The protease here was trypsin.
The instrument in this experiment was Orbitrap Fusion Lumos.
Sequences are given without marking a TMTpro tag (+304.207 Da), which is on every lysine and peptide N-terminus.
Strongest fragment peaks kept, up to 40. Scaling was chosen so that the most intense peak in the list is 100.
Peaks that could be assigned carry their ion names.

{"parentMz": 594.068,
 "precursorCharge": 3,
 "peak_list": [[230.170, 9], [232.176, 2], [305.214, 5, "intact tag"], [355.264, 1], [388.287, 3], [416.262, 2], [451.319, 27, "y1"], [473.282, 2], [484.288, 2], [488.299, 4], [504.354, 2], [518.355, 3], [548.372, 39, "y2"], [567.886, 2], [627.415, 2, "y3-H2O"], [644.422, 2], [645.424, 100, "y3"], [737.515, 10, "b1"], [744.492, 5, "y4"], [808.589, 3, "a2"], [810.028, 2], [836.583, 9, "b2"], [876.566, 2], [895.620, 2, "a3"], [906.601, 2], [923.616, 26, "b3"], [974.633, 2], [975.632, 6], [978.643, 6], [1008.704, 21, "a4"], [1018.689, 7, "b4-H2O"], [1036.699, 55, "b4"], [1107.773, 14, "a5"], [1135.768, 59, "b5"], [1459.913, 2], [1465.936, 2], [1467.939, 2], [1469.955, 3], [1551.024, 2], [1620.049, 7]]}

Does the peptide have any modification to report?
None.

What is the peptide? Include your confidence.
1. KVSLVPPK (prob. 99%)

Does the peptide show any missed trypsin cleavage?
1; cleavage was missed after K1.